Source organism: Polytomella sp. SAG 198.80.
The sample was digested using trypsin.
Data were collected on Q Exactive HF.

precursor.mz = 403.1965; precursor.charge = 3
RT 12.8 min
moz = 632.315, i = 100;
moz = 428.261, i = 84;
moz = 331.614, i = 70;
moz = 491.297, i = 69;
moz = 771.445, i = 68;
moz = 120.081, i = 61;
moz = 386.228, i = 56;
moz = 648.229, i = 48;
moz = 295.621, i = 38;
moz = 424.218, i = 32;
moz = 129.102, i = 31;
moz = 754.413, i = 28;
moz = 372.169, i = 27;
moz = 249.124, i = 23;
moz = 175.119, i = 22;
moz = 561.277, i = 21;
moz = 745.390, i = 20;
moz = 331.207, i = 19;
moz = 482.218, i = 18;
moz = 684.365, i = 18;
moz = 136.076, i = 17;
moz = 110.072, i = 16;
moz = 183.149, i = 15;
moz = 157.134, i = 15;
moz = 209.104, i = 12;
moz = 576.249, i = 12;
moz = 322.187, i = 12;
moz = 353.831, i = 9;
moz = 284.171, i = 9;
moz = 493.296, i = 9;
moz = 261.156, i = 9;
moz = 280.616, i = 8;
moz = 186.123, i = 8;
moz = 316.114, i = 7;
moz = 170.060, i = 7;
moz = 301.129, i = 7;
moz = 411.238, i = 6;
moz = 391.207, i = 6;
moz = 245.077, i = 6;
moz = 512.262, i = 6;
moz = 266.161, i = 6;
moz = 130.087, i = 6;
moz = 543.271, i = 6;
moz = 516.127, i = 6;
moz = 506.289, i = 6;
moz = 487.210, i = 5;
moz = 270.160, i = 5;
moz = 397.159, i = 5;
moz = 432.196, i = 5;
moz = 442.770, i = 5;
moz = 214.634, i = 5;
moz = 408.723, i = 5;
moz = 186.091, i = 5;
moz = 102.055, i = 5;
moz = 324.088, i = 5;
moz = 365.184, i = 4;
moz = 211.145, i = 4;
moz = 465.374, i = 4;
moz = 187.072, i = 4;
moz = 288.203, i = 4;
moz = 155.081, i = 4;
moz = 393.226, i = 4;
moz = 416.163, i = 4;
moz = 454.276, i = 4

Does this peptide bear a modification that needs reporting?
No modification to report.

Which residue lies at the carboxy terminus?
K, lysine.

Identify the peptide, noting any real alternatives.
FEDAIAHYNK (near certain)

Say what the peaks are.
102.055 Imm-E | 110.072 Imm-H | 120.081 Imm-F | 129.102 y1-H2O+ | 130.087 y1-NH3+ | 136.076 Imm-Y | 249.124 a2+ | 261.156 y2+ | 316.114 internal EDA | 322.187 internal IAH | 372.169 internal AHY | 393.226 internal AIAH | 408.723 y7++ | 424.218 y3+ | 543.271 y4-H2O+ | 561.277 y4+ | 632.315 y5+ | 745.390 y6+

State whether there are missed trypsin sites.
None present.

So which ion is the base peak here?
m/z 632.315 is y5+: the last 5 residues (AHYNK), charge 1+.

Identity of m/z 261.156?
You are looking at y2+ at m/z 261.156, which corresponds to the last 2 residues (NK), charge 1+.